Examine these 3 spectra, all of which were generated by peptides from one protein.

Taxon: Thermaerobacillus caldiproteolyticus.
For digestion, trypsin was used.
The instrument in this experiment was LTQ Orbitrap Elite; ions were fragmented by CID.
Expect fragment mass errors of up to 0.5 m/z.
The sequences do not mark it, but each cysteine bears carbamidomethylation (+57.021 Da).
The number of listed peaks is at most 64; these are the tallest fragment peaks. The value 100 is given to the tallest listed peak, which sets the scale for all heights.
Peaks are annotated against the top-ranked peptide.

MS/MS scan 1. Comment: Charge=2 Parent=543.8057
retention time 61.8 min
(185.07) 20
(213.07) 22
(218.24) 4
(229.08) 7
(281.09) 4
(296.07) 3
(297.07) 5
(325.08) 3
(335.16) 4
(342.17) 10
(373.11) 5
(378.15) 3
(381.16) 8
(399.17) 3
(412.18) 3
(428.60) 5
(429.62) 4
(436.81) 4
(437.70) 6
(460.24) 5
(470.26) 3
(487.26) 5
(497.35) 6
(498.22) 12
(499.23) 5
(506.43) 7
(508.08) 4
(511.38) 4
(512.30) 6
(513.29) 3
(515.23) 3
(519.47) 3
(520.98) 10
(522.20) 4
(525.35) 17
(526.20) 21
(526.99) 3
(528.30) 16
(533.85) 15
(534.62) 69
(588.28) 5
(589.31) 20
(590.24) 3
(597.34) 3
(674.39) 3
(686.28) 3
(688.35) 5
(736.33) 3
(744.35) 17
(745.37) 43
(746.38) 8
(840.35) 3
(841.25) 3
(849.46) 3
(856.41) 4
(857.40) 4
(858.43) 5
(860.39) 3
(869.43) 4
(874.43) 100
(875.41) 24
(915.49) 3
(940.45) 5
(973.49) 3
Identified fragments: 218.24 is y_2; 460.24 is y_4; 589.31 is y_5; 688.35 is y_6; 745.37 is y_7; 874.43 is y_8; 437.70 is y_8(2+); 973.49 is y_9; 487.26 is y_9(2+); 213.07 is b_2; 342.17 is b_3; 399.17 is b_4; 498.22 is b_5; 869.43 is b_8; 940.45 is b_9; 856.41 is y_8-H2O; 381.16 is b_4-H2O; 185.07 is a_2; 470.26 is a_5; 534.62 is p-H2O(2+); 499.23 is b_5 iso1; 590.24 is y_5 iso1; 746.38 is y_7 iso1; 875.41 is y_8 iso1
ID: LVEGVEELAK, near certain, 99%

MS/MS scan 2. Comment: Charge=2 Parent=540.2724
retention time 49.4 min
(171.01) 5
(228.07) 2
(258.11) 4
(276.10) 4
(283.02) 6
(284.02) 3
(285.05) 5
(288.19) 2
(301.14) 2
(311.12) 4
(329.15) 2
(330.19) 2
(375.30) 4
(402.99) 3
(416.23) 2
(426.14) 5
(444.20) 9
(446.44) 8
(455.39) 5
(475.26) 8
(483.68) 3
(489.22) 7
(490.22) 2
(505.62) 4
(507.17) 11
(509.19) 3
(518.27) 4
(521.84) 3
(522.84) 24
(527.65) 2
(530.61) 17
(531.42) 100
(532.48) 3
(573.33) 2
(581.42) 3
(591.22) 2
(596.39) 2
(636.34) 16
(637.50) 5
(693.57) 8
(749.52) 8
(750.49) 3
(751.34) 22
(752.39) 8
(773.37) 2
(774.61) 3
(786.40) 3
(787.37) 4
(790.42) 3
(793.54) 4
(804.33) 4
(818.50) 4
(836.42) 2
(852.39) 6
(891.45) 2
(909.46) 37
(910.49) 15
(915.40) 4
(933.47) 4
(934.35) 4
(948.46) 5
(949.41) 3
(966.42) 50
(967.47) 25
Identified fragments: 276.10 is y_2; 375.30 is y_3; 489.22 is y_4; 636.34 is y_5; 751.34 is y_6; 852.39 is y_7; 909.46 is y_8; 966.42 is y_9; 483.68 is y_9(2+); 171.01 is b_2; 228.07 is b_3; 329.15 is b_4; 444.20 is b_5; 591.22 is b_6; 804.33 is b_8; 933.47 is b_9; 258.11 is y_2-H2O; 891.45 is y_8-H2O; 446.44 is y_8-H2O(2+); 948.46 is y_9-H2O; 311.12 is b_4-H2O; 426.14 is b_5-H2O; 573.33 is b_6-H2O; 786.40 is b_8-H2O; 787.37 is b_8-NH3; 915.40 is b_9-H2O; 301.14 is a_4; 416.23 is a_5; 531.42 is p-H2O(2+); 490.22 is y_4 iso1; 637.50 is y_5 iso1; 752.39 is y_6 iso1; 910.49 is y_8 iso1; 967.47 is y_9 iso1
ID: IGGTDFNVEK, near certain, 99%

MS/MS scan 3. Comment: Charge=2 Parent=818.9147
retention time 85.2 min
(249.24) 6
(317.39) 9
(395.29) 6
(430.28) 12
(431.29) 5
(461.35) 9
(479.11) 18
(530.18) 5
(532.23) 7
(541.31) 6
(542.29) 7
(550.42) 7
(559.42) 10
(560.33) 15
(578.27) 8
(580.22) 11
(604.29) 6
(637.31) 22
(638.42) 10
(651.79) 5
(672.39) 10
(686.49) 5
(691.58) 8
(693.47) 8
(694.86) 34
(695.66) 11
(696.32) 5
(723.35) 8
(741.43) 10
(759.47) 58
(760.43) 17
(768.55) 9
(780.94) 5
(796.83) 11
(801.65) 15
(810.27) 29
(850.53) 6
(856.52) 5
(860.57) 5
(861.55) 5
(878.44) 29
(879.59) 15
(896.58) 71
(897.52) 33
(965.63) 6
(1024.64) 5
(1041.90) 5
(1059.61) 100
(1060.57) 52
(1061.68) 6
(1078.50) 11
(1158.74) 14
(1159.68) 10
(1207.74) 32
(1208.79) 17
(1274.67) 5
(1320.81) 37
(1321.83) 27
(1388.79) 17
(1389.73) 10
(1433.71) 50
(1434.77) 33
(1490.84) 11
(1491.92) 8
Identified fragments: 317.39 is y_3; 430.28 is y_4; 559.42 is y_5; 672.39 is y_6; 759.47 is y_7; 896.58 is y_8; 1059.61 is y_9; 1158.74 is y_10; 580.22 is y_10(2+); 637.31 is y_11(2+); 1388.79 is y_12; 694.86 is y_12(2+); 768.55 is y_13(2+); 249.24 is b_2; 479.11 is b_4; 578.27 is b_5; 741.43 is b_6; 878.44 is b_7; 965.63 is b_8; 1078.50 is b_9; 1207.74 is b_10; 604.29 is b_10(2+); 1320.81 is b_11; 1433.71 is b_12; 1490.84 is b_13; 541.31 is y_5-H2O; 542.29 is y_5-NH3; 461.35 is b_4-H2O; 560.33 is b_5-H2O; 723.35 is b_6-H2O; 550.42 is a_5; 810.27 is p-H2O(2+); 760.43 is y_7 iso1; 879.59 is b_7 iso1; 897.52 is y_8 iso1; 1060.57 is y_9 iso1; 1159.68 is y_10 iso1; 1208.79 is b_10 iso1; 1321.83 is b_11 iso1; 1389.73 is y_12 iso1; 1434.77 is b_12 iso1; 1491.92 is b_13 iso1
ID: TFDDVYHSIELIGK, near certain, 99%

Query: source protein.
Iron complex transport system substrate-binding protein (HNR31_000026, A0A7V9Z3A2).

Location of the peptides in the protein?
IGGTDFNVEK (106-115), TFDDVYHSIELIGK (156-169), LVEGVEELAK (307-316).

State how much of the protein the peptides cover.
Coverage = 34/324 residues = 10%.